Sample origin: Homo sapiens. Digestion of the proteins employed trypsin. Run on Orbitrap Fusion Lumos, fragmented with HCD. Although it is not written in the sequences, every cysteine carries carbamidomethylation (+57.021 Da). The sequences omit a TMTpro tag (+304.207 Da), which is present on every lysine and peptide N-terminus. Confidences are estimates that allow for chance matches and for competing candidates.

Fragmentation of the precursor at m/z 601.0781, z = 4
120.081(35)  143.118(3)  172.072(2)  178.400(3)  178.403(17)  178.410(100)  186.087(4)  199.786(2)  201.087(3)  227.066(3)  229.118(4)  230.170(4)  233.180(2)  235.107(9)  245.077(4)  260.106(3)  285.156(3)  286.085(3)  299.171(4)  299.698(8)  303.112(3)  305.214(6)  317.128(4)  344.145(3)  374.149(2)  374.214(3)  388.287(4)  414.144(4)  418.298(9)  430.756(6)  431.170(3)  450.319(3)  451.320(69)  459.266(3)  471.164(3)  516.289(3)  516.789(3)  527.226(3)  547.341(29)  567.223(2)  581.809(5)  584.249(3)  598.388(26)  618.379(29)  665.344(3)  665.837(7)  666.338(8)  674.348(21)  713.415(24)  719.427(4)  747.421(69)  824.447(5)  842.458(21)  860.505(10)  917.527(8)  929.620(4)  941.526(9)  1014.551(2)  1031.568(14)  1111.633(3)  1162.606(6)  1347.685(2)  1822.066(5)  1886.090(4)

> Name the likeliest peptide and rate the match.
LEAELGNMQGLVEDFK
Posterior probability: 0.99
Other contenders: none

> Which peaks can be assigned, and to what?
120.081 F immonium, 172.072 int. GN, 186.087 int. QG, 201.087 int. EA, 227.066 int. ED-H2O, 229.118 int. VE, 245.077 int. ED, 260.106 int. MQ, 285.156 int. LGN, 299.171 int. QGL, 299.698 y2++, 303.112 int. GNM, 305.214 cleaved tag, 317.128 int. MQG, 344.145 int. VED, 374.149 int. NMQ, 418.298 b1, 431.170 int. GNMQ, 451.320 y1, 547.341 b2, 598.388 y2, 618.379 b3, 713.415 y3, 719.427 a4, 747.421 b4, 824.447 y4-H2O, 842.458 y4, 860.505 b5, 917.527 b6, 941.526 y5, 1014.551 b7-NH3, 1031.568 b7, 1111.633 y7, 1162.606 b8, 1347.685 b10

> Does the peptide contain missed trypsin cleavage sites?
None were missed.